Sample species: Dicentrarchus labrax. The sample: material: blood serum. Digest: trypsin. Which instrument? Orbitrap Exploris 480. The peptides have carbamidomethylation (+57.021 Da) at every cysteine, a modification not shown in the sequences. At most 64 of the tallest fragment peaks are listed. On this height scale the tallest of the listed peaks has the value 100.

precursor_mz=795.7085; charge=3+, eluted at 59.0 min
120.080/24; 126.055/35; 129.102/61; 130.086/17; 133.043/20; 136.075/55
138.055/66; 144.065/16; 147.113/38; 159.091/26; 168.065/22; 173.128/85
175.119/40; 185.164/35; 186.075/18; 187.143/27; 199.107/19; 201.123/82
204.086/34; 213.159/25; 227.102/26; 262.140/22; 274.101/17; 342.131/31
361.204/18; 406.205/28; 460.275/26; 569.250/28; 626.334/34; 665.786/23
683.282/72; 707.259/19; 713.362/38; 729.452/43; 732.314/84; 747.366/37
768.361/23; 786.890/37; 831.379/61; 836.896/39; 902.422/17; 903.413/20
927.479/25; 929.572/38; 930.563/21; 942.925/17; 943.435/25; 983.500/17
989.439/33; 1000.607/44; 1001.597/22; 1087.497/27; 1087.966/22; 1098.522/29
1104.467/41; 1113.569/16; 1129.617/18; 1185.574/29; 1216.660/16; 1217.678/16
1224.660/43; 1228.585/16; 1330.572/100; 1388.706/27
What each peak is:
y1: 175.119
y4: 569.250
y5: 732.314
y6: 831.379
y7: 902.422
y8: 989.439
y9: 1104.467
y11: 1330.572
y11^2+: 665.786
b2: 201.123
b9: 927.479
a2: 173.128
int(DSA): 274.101
int(PED): 342.131
imm C(cam): 133.043
imm Y: 136.075
Ranking: {"TVTLNGQNVQPEDSAVYYCAR": 0.99}
Calculated monoisotopic mass: 2384.1067 Da
Precursor mass error: -1.3 ppm
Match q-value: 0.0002
Order not shown by the fragments: T1-V2, T3-V9, P11-E12, Y18-A20